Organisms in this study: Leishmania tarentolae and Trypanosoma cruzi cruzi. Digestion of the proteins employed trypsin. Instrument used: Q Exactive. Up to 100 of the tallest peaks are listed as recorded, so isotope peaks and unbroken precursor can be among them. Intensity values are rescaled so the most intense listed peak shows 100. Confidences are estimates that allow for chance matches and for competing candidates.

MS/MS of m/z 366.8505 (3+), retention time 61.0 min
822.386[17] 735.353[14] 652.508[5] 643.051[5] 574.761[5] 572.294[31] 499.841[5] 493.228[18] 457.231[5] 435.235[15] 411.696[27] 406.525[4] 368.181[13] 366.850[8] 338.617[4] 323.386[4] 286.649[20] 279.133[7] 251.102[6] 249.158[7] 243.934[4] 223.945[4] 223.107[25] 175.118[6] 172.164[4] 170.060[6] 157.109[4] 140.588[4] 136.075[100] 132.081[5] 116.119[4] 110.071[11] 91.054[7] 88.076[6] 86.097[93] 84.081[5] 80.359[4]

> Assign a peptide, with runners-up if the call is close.
LYSYHRPY
ID confidence: very strong, 99%

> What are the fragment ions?
279.133 is y2 | 435.235 is y3 | 572.294 is y4 | 286.649 is y4(2+) | 735.353 is y5 | 822.386 is y6 | 411.696 is y6(2+) | 493.228 is y7(2+) | 249.158 is a2 | 366.850 is parent(3+) | 223.107 is internal YS-CO | 251.102 is internal YS | 457.231 is internal YHR | 86.097 is imm. L/I | 110.071 is imm. H | 136.075 is imm. Y